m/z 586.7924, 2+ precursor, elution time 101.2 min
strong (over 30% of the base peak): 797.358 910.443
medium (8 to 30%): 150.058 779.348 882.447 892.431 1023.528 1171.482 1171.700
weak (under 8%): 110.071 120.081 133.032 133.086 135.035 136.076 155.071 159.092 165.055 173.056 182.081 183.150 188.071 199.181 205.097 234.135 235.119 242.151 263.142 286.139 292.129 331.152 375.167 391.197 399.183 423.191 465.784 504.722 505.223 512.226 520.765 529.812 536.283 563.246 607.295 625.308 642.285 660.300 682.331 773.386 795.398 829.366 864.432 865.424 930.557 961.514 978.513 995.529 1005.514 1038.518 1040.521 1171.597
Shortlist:
#1 HPNYLGDLIM: almost certain
PTMs: none; Molecular formula: C53H81N13O15S; Precursor mass error: +0.6 ppm; Explained intensity: 77%; Bonds covered: 7 of 9; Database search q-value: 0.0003; Neutral mass: 1171.570 Da; Residues the ladder does not order: H1-P2, N3-Y4
Fragment ions: 150.058 [y(1) +M], 263.142 [y(2) +I], 235.119 [b(2) +HP], 512.226 [b(4) +NY], 625.308 [b(5) +L], 682.331 [b(6) +G], 797.358 [b(7) +D], 399.183 [b(7)(2+)], 910.443 [b(8) +L], 1023.528 [b(9) +I], 331.152 [b(3)-H2O], 607.295 [b(5)-H2O], 779.348 [b(7)-H2O], 892.431 [b(8)-H2O], 1005.514 [b(9)-H2O], 882.447 [a(8)], 995.529 [a(9)], 173.056 [internal-GD], 286.139 [internal-LGD], 375.167 [internal-PNY], 391.197 [internal-NYL], 660.300 [internal-PNYLGD], 110.071 [H immonium], 136.076 [Y immonium]

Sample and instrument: Sample origin: Homo sapiens. The sample: material: primary tumor tissue (rectum); clinical group: rectum adenocarcinoma; extract: HLA class I peptides (W6/32 immunoprecipitation). Measurement was carried out with no protease digestion. For these measurements the instrument was Orbitrap Ascend.